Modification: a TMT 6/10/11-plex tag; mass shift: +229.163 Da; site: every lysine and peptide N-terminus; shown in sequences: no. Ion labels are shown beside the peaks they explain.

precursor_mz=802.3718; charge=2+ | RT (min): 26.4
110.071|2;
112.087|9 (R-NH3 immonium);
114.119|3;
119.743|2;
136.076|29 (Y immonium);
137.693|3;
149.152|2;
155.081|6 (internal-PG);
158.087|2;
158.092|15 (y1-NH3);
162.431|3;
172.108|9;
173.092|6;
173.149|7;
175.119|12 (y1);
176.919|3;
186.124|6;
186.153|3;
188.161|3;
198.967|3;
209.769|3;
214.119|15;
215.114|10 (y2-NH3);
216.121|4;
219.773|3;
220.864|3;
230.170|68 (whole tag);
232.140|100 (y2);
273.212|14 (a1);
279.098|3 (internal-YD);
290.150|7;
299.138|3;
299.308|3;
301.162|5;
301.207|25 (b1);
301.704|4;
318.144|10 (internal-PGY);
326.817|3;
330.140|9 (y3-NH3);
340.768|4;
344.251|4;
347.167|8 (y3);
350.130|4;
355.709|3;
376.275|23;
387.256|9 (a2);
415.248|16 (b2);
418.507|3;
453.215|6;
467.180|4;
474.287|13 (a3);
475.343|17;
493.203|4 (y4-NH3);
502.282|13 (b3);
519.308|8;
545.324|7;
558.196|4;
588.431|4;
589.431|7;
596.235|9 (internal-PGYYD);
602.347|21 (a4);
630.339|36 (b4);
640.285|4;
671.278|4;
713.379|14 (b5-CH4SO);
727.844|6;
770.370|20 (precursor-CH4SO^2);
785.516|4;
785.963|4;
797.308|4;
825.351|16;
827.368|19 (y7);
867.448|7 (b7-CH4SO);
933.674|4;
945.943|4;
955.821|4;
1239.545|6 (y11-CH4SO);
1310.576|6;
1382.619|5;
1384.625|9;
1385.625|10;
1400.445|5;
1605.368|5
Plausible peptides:
* ANSQM[Oxidation]PGYYDGR | confident, 99%
PTMs: oxidation on M5
Molecular formula: C65[13C]4H103N18[15N]O23S
Calculated mass: 1602.7299 Da
Explained intensity: 63%
Cleavages seen: 8 of 11
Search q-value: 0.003
Protein match: Ribulose bisphosphate carboxylase small subunit (KIW84_040443, A0A9D4X7I8)
Location: 119-130
Protein's organism: Pisum sativum
Measured neutral mass: 1602.729 Da
Order not shown by the fragments: P6-Y9

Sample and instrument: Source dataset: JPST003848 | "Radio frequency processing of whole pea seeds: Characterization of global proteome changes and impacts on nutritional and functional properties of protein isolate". The sample derives from Lathyrus oleraceus subsp. oleraceus. Recorded for this sample: material: seed protein isolate. The proteins underwent trypsin digestion. Instrument used: Q Exactive. Fragmentation used: HCD.